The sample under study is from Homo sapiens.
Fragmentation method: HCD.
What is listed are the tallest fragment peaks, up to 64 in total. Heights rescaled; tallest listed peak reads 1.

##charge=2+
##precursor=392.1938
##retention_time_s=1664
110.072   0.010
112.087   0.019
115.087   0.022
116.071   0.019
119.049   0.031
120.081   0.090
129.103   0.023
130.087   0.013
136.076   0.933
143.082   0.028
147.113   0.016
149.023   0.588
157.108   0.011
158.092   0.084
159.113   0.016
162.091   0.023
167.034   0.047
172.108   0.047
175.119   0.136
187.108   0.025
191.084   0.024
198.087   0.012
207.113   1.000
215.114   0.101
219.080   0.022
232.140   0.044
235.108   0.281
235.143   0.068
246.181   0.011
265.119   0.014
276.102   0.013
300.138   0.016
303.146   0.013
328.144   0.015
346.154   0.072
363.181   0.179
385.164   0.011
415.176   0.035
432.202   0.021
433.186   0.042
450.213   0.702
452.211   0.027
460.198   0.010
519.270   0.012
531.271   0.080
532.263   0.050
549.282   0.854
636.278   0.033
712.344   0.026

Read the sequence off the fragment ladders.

The precursor ion (m/z 392.1938, charge 2+) has a neutral mass of 782.373 Da.

y series, C-terminal residue first, counted from water plus a proton (19.018):
y1 175.119: +156.101 = R
y2 232.140: +57.021 = G
y3 363.181: +131.041 = M
y4 450.213: +87.032 = S
y5 549.282: +99.069 = V
y6 712.344: +163.062 = Y
Whole peptide (MH+) minus the last y ion: 71.04 = A

The peptide AYVSMGR is the match, with a theoretical mass of 782.375 Da.

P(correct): 0.99
Fragment matches: 112.09 is immonium R-NH3; 136.08 is immonium Y; 157.11 is y1-H2O; 158.09 is y1-NH3; 159.11 is internal VS-CO; 175.12 is y1; 187.11 is internal VS; 191.08 is internal SM-CO; 207.11 is a2; 215.11 is y2-NH3; 219.08 is internal SM; 232.14 is y2; 235.11 is b2; 276.10 is internal SMG; 346.15 is y3-NH3; 363.18 is y3; 432.20 is y4-H2O; 433.19 is y4-NH3; 450.21 is y4; 531.27 is y5-H2O; 549.28 is y5; 712.34 is y6